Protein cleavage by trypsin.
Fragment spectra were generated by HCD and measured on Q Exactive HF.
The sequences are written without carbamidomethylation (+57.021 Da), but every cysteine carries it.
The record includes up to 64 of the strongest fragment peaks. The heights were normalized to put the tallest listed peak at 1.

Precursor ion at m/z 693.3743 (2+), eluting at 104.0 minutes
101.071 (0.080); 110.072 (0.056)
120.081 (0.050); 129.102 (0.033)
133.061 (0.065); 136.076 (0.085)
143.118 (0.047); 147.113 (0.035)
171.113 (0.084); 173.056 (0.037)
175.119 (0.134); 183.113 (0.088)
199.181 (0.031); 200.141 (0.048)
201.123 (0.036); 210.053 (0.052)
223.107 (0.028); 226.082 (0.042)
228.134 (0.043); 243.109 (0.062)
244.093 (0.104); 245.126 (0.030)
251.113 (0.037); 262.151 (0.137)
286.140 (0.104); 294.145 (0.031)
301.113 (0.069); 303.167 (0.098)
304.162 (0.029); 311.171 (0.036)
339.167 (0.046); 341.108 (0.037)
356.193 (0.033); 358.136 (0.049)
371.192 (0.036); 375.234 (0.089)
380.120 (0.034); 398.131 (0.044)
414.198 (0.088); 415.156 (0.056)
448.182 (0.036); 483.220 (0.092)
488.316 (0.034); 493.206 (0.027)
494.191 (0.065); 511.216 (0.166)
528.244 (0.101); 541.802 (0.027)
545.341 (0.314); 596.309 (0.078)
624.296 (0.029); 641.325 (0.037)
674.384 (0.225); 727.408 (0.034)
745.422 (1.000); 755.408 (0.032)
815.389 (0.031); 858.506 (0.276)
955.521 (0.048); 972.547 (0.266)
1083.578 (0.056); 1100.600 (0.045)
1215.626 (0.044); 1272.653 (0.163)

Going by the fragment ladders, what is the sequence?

For precursor m/z 693.3743 and charge 2+: neutral mass 1384.734 Da.

The y series goes from the C-terminus, and its starting value is water plus a proton (19.018):
y1 175.119: +156.101 = R
y2 262.151: +87.032 = S
y3 375.234: +113.083 = L/I
y4 488.316: +113.082 = L/I
y5 545.341: +57.025 = G
y6 674.384: +129.043 = E
y7 745.422: +71.038 = A
y8 858.506: +113.084 = L/I
y9 972.547: +114.041 = N
y10 1100.600: +128.053 = Q
y11 1215.626: +115.026 = D
y12 1272.653: +57.027 = G
How far from the last y ion to MH+? 113.09 = L/I

b series, read from the N-terminus, starting from a proton (1.007):
b2 171.113: +170.106 = a gap that may be A + V, or G + L/I (this step gives no order)
b3 286.140: +115.027 = D
b4 414.198: +128.058 = Q
b5 528.244: +114.046 = N
b6 641.325: +113.081 = L/I

The matched peptide is IGDQNIAEGLISR, calculated mass 1384.731 Da. These steps cannot tell L from I.

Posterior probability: 99%
Marked peaks: 101.071 imm Q | 143.118 a2 | 171.113 b2 | 173.056 int(GD) | 175.119 y1 | 183.113 int(IS-H2O) | 200.141 int(NI-CO) | 201.123 int(IS) | 228.134 int(NI) | 243.109 int(QN) | 244.093 int(DQ) | 245.126 y2-NH3 | 262.151 y2 | 286.140 b3 | 301.113 int(GDQ) | 356.193 int(QNI) | 358.136 int(DQN) | 371.192 int(IAEG) | 375.234 y3 | 414.198 b4 | 415.156 int(GDQN) | 488.316 y4 | 511.216 b5-NH3 | 528.244 b5 | 541.802 y10-H2O++ | 545.341 y5 | 624.296 b6-NH3 | 641.325 b6 | 674.384 y6 | 727.408 y7-H2O | 745.422 y7 | 858.506 y8 | 955.521 y9-NH3 | 972.547 y9 | 1083.578 y10-NH3 | 1100.600 y10 | 1215.626 y11 | 1272.653 y12